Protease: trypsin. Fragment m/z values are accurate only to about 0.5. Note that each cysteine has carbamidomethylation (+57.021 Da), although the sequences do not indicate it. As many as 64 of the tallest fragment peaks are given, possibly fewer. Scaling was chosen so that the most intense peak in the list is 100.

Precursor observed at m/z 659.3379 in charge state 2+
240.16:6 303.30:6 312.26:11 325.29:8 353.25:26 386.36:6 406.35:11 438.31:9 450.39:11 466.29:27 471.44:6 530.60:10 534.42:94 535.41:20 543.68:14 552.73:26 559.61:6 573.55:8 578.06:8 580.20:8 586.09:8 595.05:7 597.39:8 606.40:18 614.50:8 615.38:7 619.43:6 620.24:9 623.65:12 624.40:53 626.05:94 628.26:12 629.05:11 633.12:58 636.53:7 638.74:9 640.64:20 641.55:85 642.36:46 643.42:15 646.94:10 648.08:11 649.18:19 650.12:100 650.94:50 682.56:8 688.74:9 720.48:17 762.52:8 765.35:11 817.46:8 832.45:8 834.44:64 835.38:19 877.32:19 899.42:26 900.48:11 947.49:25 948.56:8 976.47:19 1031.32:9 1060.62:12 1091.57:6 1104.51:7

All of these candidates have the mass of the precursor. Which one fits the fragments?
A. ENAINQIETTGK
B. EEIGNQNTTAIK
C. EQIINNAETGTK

(C)
Matches (b and y ions) = 4 for A, 4 for B and 10 for C.

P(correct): 0.99
Labelled peaks:
* 650.12 = prec-H2O++
* 834.44 = y8
* 466.29 = b4-H2O
* 353.25 = b3-H2O
* 947.49 = y9
* 835.38 = y8 isotope
* 606.40 = y6
* 720.48 = y7
* 1060.62 = y10
* 765.35 = b7-H2O
* 406.35 = y4
* 817.46 = y8-NH3
* 580.20 = b5-H2O
* 948.56 = y9 isotope
* 595.05 = y11++
* 240.16 = b2-H2O